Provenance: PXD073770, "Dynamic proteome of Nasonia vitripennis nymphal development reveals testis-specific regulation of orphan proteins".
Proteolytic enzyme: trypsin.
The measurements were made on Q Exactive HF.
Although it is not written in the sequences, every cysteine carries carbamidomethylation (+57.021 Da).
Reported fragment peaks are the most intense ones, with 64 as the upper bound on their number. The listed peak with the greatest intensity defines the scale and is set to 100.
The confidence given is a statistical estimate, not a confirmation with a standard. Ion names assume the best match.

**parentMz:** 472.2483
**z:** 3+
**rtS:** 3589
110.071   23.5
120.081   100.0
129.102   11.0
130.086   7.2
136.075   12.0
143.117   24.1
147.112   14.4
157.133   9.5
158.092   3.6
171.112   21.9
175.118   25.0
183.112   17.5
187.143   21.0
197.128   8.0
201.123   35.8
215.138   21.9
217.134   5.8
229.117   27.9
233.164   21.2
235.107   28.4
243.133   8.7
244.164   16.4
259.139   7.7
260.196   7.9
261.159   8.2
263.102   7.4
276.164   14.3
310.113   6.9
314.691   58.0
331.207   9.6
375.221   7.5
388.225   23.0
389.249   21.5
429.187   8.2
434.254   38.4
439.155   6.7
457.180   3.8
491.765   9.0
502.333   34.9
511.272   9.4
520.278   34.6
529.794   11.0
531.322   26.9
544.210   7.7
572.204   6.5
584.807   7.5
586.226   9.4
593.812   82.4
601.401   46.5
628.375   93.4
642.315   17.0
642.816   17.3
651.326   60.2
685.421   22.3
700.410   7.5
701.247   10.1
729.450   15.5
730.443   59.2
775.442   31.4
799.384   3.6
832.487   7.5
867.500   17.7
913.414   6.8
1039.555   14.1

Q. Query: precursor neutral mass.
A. It comes to 1413.723 Da, via (m/z − 1.00728) × 3.

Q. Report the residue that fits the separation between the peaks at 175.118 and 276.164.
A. The gap equals 101.046 and corresponds to threonine (T), which has a residue mass of 101.048.

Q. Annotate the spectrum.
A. 110.071 -> imm H, 120.081 -> imm F, 158.092 -> y1-NH3, 175.118 -> y1, 187.143 -> internal-LT-CO, 197.128 -> internal-LT-H2O, 201.123 -> a2, 215.138 -> internal-LT, 229.117 -> b2, 235.107 -> internal-DF-CO, 259.139 -> y2-NH3, 263.102 -> internal-DF, 276.164 -> y2, 310.113 -> internal-GDH, 389.249 -> y3, 434.254 -> y7 2+, 439.155 -> internal-GDHE, 457.180 -> internal-FGDH, 491.765 -> y8 2+, 502.333 -> y4, 511.272 -> y9-H2O 2+, 520.278 -> y9 2+, 584.807 -> y10-H2O 2+, 593.812 -> y10 2+, 601.401 -> y5, 642.315 -> y11-H2O 2+, 642.816 -> y11-NH3 2+, 651.326 -> y11 2+, 730.443 -> y6, 867.500 -> y7, 1039.555 -> y9

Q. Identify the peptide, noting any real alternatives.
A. IDFGDHEVLLTR
Estimated confidence: firm, 99%